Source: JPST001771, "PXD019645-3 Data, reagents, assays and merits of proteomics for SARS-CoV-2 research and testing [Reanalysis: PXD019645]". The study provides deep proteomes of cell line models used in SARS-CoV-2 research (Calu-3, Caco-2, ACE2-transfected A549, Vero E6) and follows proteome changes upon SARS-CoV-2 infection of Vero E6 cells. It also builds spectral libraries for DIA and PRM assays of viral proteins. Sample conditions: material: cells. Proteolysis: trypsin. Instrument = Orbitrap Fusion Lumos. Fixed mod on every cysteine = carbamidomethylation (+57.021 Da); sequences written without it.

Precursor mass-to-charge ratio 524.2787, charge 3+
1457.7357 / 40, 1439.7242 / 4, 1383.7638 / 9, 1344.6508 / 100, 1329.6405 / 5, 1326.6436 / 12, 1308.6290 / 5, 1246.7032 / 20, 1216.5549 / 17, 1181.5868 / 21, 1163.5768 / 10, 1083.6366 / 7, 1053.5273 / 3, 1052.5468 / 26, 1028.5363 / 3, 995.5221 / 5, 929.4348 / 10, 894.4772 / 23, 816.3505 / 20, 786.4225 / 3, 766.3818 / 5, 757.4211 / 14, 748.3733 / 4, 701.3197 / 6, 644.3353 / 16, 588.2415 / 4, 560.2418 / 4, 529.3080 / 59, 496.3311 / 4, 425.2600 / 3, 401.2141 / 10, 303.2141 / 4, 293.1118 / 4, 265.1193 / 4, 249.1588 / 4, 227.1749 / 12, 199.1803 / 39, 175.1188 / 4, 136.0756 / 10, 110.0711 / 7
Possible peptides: {"ILYEGTHLDPERK": "99%"}
Modifications: none
Elemental formula: C70H111N19O22
Precursor error: -0.5 ppm
Share of listed intensity explained: 73%
Cleavages seen: 10 of 12
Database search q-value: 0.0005
Measured neutral mass: 1569.814 Da
Residues whose order the peaks leave open: P10-E11, R12-K13
Fragment matches: y11 = 1344.6508; y4 = 529.3080; y12 = 1457.7357; a2 = 199.1803; y9 = 1052.5468; y7 = 894.4772; y10 = 1181.5868; y5 = 644.3353; y6 = 757.4211; y11-18 = 1326.6436; b2 = 227.1749; Imm-Y = 136.0756; y10-18 = 1163.5768; Imm-H = 110.0711; y8 = 995.5221; y12-18 = 1439.7242; int. YE = 293.1118; int. YE-28 = 265.1193; y2 = 303.2141